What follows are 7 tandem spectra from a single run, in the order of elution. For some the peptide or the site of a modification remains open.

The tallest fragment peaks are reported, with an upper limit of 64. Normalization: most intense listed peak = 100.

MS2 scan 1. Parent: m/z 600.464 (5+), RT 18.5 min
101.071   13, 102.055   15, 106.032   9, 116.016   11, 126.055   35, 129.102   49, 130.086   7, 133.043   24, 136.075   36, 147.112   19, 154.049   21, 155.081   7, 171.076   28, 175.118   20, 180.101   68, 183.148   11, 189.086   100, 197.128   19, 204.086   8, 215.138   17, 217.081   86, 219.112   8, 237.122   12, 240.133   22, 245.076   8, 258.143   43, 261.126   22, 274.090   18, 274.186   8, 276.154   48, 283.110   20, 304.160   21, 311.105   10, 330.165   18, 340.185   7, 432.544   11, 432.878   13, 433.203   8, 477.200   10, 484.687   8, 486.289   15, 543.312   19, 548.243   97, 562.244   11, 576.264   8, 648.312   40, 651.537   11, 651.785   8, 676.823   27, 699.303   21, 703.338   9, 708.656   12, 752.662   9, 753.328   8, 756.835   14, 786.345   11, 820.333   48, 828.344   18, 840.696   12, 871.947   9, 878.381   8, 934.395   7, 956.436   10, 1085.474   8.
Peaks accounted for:
| m/z | ion |
|---|---|
| 101.071 | Q immonium |
| 102.055 | E immonium |
| 133.043 | C(cam) immonium |
| 136.075 | Y immonium |
| 155.081 | internal-GP |
| 175.118 | y(1) |
| 189.086 | a(2) |
| 217.081 | b(2) |
| 240.133 | internal-EK-H2O |
| 245.076 | internal-DE |
| 258.143 | internal-EK |
| 261.126 | internal-IM(ox) |
| 283.110 | internal-M(ox)Y-CO |
| 304.160 | y(2) |
| 311.105 | internal-M(ox)Y |
| 330.165 | b(3) |
| 340.185 | internal-PLE |
| 432.544 | y(10)(3+) |
| 432.878 | y(10)(3+) isotope |
| 433.203 | y(3) |
| 477.200 | b(4) |
| 562.244 | y(4) |
| 576.264 | b(5)-CH4SO |
| 648.312 | y(10)(2+) |
| 676.823 | y(11)(2+) |
| 699.303 | y(5) |
| 752.662 | y(18)(3+) |
| 756.835 | y(12)(2+) |
| 786.345 | y(19)(3+) |
| 828.344 | y(6) |
| 840.696 | y(20)(3+) |
| 878.381 | y(14)(2+) |
| 956.436 | y(7) |
| 1085.474 | y(8) |
Possible sequences:
1. SEIM(ox)YTDEKQDQC(cam)GPLEKQ(deam)HEEER as its M+2 isotope (prob. 90%)
Formula: C122H190N34O50S2
Protein: Lipocalin/cytosolic fatty-acid binding domain-containing protein (LOC100050100, A0A9L0RPN5)
Taxon: Equus caballus
Residues the ladder does not order: S1-E2, D7-Q10, D11-Q12, P15-L16

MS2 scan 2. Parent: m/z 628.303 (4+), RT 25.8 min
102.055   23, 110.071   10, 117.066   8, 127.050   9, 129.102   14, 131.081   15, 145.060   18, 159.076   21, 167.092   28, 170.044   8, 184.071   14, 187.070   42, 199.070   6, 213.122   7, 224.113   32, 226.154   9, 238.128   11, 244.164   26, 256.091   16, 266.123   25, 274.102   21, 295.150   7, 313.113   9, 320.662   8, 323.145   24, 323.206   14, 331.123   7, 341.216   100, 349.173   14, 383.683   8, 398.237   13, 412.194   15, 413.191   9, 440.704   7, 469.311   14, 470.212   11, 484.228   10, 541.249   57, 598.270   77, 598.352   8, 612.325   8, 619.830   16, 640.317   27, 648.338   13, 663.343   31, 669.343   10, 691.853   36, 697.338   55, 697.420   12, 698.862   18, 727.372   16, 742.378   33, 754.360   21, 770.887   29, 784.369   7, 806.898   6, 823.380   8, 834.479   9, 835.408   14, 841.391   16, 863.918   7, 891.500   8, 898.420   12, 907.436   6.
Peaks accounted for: -
Possible sequences: unassigned

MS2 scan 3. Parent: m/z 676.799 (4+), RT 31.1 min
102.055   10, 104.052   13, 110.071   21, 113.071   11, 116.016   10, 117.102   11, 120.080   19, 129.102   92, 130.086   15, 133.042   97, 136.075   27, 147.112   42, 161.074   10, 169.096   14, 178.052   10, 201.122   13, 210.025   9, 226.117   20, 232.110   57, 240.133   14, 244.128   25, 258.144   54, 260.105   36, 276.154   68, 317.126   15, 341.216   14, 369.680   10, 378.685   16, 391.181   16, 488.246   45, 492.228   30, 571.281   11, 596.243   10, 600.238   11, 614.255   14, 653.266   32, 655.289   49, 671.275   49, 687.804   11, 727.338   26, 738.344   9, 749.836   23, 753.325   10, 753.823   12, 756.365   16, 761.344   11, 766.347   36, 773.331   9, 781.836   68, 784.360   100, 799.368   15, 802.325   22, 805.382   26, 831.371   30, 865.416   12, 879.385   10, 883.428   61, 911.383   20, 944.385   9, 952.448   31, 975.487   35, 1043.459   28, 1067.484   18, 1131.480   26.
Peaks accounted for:
| m/z | ion |
|---|---|
| 102.055 | a(1) |
| 104.052 | M immonium |
| 110.071 | H immonium |
| 120.080 | F immonium |
| 129.102 | y(1)-H2O |
| 130.086 | y(1)-NH3 |
| 133.042 | C(cam) immonium |
| 136.075 | Y immonium |
| 147.112 | y(1) |
| 232.110 | internal-VC(cam)-CO |
| 244.128 | internal-DK |
| 258.144 | y(2)-H2O |
| 260.105 | internal-VC(cam) |
| 276.154 | y(2) |
| 317.126 | internal-C(cam)VG |
| 391.181 | y(3) |
| 492.228 | y(4) |
| 600.238 | b(4) |
| 653.266 | b(5)-H2O |
| 655.289 | y(5) |
| 671.275 | b(5) |
| 687.804 | y(11)(2+) |
| 749.836 | y(13)-CH4SO(2+) |
| 753.325 | y(12)(2+) |
| 753.823 | y(12)(2+) isotope |
| 756.365 | a(6) |
| 766.347 | b(6)-H2O |
| 781.836 | y(13)(2+) |
| 784.360 | b(6) |
| 799.368 | y(14)-CH4SO(2+) |
| 802.325 | y(6) |
| 831.371 | y(14)(2+) |
| 865.416 | b(7)-H2O |
| 879.385 | y(15)-CH4SO(2+) |
| 883.428 | b(7) |
| 911.383 | y(15)(2+) |
| 1043.459 | b(8) |
| 1067.484 | y(9)-CH4SO |
| 1131.480 | y(9) |
Possible sequences:
1. EFH(cam)EAIVC(cam)VGMDKSEIM(ox)YTDEK (prob. 50%)
2. (cam)-EFHEAIVC(cam)VGMDKSEIM(ox)YTDEK (prob. 10%)
3. EFHE(cam)AIVC(cam)VGMDKSEIM(ox)YTDEK (prob. 5%)
4. E(cam)FHEAIVC(cam)VGMDKSEIM(ox)YTDEK (prob. 5%)
Same sequence; the site is what is uncertain.

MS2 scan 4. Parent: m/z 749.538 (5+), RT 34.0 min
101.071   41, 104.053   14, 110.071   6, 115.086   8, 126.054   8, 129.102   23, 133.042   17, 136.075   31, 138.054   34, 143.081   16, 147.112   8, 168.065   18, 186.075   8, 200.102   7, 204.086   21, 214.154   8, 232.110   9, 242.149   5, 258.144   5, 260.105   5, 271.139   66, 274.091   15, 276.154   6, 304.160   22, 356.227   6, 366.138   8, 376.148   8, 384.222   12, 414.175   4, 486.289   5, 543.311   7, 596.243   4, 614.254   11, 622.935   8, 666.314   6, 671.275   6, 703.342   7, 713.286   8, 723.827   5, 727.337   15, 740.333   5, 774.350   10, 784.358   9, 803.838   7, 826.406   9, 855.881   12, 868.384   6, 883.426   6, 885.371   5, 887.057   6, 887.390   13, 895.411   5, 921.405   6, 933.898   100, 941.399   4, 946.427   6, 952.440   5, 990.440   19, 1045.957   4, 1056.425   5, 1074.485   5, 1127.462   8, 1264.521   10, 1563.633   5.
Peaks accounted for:
| m/z | ion |
|---|---|
| 101.071 | Q immonium |
| 104.053 | M immonium |
| 110.071 | H immonium |
| 129.102 | y(1)-H2O |
| 133.042 | C(cam) immonium |
| 136.075 | Y immonium |
| 147.112 | y(1) |
| 258.144 | y(2)-H2O |
| 276.154 | y(2) |
| 414.175 | b(3) |
| 486.289 | y(4) |
| 543.311 | y(5) |
| 596.243 | b(5)-H2O |
| 614.254 | b(5) |
| 666.314 | y(11)(2+) |
| 703.342 | y(6) |
| 723.827 | y(12)(2+) |
| 727.337 | b(6) |
| 774.350 | y(13)(2+) |
| 826.406 | b(7) |
| 855.881 | y(14)(2+) |
| 887.057 | y(22)(3+) |
| 887.390 | y(22)(3+) isotope |
| 921.405 | y(15)(2+) |
| 946.427 | y(8) |
| 1074.485 | y(9) |
Possible sequences:
1. EFHEAIVC(cam)VGMDK(cam)SEIMYTDEKQDQC(cam)GPLEK (prob. 25%)
2. EFHEAIVC(cam)VGM(cam)DKSEIMYTDEKQDQC(cam)GPLEK (prob. 20%)
3. EFHEAIVC(cam)VGMD(cam)KSEIMYTDEKQDQC(cam)GPLEK (prob. 10%)
4. EFHEAIVC(cam)VGMDKSE(cam)IMYTDEKQDQC(cam)GPLEK (prob. 10%)
Same sequence; the site is what is uncertain.

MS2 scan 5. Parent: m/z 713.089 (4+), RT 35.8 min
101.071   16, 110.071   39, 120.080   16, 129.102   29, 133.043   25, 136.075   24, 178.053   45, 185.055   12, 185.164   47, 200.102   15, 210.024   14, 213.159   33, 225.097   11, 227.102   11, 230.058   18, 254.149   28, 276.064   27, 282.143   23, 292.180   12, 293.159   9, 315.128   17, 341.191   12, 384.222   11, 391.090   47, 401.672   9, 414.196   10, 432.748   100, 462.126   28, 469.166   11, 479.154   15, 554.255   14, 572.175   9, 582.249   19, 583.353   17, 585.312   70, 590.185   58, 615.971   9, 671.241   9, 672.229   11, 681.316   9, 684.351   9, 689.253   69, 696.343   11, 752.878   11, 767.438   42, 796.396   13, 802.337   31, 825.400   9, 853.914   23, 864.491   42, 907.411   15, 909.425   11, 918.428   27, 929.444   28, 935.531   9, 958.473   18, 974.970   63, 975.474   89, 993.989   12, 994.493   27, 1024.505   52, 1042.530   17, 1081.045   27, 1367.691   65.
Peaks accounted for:
| m/z | ion |
|---|---|
| 101.071 | Q immonium |
| 110.071 | H immonium |
| 120.080 | F immonium |
| 129.102 | y(1)-H2O |
| 133.043 | a(1) |
| 185.164 | internal-VL-CO |
| 200.102 | internal-AQ |
| 213.159 | internal-VL |
| 225.097 | internal-SH |
| 227.102 | internal-PE |
| 276.064 | b(2) |
| 293.159 | y(4)(2+) |
| 315.128 | internal-DAQ |
| 341.191 | y(2) |
| 391.090 | b(3) |
| 414.196 | internal-DAQV |
| 462.126 | b(4) |
| 469.166 | internal-EDSH |
| 572.175 | b(5)-H2O |
| 585.312 | y(4) |
| 590.185 | b(5) |
| 671.241 | b(6)-H2O |
| 672.229 | b(6)-NH3 |
| 684.351 | y(11)(2+) |
| 689.253 | b(6) |
| 696.343 | y(5)-H2O |
| 752.878 | y(12)(2+) |
| 796.396 | y(13)(2+) |
| 802.337 | b(7) |
| 853.914 | y(14)(2+) |
| 909.425 | y(15)-H2O(2+) |
| 918.428 | y(15)(2+) |
| 929.444 | y(7) |
| 974.970 | y(16)(2+) |
| 975.474 | y(16)(2+) isotope |
| 1024.505 | y(17)(2+) |
| 1042.530 | y(8) |
| 1081.045 | y(18)(2+) |
| 1367.691 | y(11) |
Possible sequences:
1. C(cam)DDAQVLVLEDSHPEVLSQEPFH(cam)K (prob. 75%)

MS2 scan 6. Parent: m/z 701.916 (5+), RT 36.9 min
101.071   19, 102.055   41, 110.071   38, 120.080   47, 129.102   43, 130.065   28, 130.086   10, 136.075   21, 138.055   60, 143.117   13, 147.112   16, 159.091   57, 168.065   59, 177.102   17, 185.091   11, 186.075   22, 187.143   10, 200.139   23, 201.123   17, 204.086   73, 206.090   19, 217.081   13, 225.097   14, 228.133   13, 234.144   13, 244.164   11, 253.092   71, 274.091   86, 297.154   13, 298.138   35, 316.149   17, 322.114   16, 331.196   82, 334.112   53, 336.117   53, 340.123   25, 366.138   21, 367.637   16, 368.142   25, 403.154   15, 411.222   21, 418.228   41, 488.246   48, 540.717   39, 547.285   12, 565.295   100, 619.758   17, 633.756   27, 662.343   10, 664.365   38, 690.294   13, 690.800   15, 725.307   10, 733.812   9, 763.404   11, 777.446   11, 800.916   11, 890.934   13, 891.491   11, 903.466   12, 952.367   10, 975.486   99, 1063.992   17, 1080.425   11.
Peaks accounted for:
| m/z | ion |
|---|---|
| 101.071 | Q immonium |
| 102.055 | E immonium |
| 110.071 | H immonium |
| 120.080 | F immonium |
| 129.102 | y(1)-H2O |
| 130.086 | y(1)-NH3 |
| 147.112 | y(1) |
| 159.091 | W immonium |
| 185.091 | internal-SP |
| 200.139 | internal-NL-CO |
| 201.123 | internal-LS |
| 217.081 | internal-SE |
| 225.097 | a(2) |
| 228.133 | internal-NL |
| 234.144 | y(2) |
| 253.092 | b(2) |
| 322.114 | b(3)-H2O |
| 331.196 | y(3) |
| 340.123 | b(3) |
| 367.637 | b(6)(2+) |
| 368.142 | b(6)(2+) isotope |
| 403.154 | b(7)(2+) |
| 418.228 | y(4) |
| 540.717 | b(9)(2+) |
| 547.285 | y(5)-H2O |
| 565.295 | y(5) |
| 633.756 | b(10)(2+) |
| 664.365 | y(6) |
| 690.294 | b(11)(2+) |
| 690.800 | b(11)(2+) isotope |
| 725.307 | b(12)-NH3(2+) |
| 733.812 | b(12)(2+) |
| 777.446 | y(7) |
| 890.934 | y(16)(2+) |
| 891.491 | y(8) |
| 952.367 | b(8) |
| 1080.425 | b(9) |
Possible sequences:
1. DHSPC(cam)HAFQWLSEENEEAHHTANLVFSPSK as its M+1 isotope (prob. 90%)
2. DHSPC(cam)HAFQWLSEEN(deam)EEAHHTANLVFSPSK (prob. 10%)
Either deamidation, or the instrument picked a heavier isotope.
Formula: C153H218N44O50S
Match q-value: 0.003
Protein: Alpha-2-macroglobulin (A2M, F6RI47)
Taxon: Equus caballus
Residues the ladder does not order: D1-H2, P4-H6, N15-A22

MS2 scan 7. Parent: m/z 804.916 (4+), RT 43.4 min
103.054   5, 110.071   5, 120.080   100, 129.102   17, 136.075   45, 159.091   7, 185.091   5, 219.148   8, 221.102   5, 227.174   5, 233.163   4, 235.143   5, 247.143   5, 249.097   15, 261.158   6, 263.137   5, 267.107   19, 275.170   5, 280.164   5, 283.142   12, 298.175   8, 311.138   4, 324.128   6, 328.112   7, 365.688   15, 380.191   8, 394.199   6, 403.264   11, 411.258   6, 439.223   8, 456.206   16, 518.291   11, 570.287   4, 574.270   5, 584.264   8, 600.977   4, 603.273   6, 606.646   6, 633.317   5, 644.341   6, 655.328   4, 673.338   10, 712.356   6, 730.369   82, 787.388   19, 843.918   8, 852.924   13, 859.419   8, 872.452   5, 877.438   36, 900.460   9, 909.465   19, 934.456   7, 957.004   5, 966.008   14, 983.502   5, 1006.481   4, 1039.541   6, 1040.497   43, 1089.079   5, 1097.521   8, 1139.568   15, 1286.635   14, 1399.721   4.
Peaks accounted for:
| m/z | ion |
|---|---|
| 110.071 | H immonium |
| 120.080 | F immonium |
| 129.102 | y(1)-H2O |
| 136.075 | Y immonium |
| 159.091 | W immonium |
| 185.091 | internal-PS |
| 219.148 | internal-FV-CO |
| 227.174 | internal-II |
| 233.163 | internal-LF-CO |
| 235.143 | internal-VY-CO |
| 247.143 | internal-FV |
| 249.097 | b(2)-H2O |
| 261.158 | internal-LF |
| 263.137 | internal-VY |
| 267.107 | b(2) |
| 275.170 | y(2) |
| 280.164 | internal-PSI-H2O |
| 283.142 | internal-YF-CO |
| 298.175 | internal-PSI |
| 311.138 | internal-YF |
| 328.112 | internal-PDD |
| 365.688 | y(6)(2+) |
| 380.191 | b(3) |
| 403.264 | y(3) |
| 411.258 | internal-PSII |
| 439.223 | y(7)(2+) |
| 456.206 | internal-PDDK |
| 518.291 | y(4) |
| 570.287 | y(9)(2+) |
| 574.270 | b(5) |
| 584.264 | internal-PDDKQ |
| 606.646 | b(15)(3+) |
| 633.317 | y(5) |
| 644.341 | b(16)(3+) |
| 655.328 | b(6)-H2O |
| 673.338 | b(6) |
| 712.356 | y(6)-H2O |
| 730.369 | y(6) |
| 843.918 | b(14)-H2O(2+) |
| 852.924 | b(14)(2+) |
| 859.419 | b(7) |
| 877.438 | y(7) |
| 900.460 | b(22)(3+) |
| 909.465 | b(15)(2+) |
| 957.004 | b(16)-H2O(2+) |
| 966.008 | b(16)(2+) |
| 1006.481 | b(8) |
| 1039.541 | b(17)(2+) |
| 1040.497 | y(8) |
| 1089.079 | b(18)(2+) |
| 1139.568 | y(9) |
| 1286.635 | y(10) |
| 1399.721 | y(11) |
Possible sequences:
1. EHIGHVWFTK(cam)DPSIILFVYFPDDKQK (prob. 50%)
2. EHIGHVWFTKD(cam)PSIILFVYFPDDKQK (prob. 20%)
Same sequence; the site is what is uncertain.

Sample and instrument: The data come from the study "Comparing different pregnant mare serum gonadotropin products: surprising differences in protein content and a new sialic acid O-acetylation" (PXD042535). organism=Equus caballus. The protein sample was treated with trypsin for digestion. Mass spectrometer used: Q Exactive.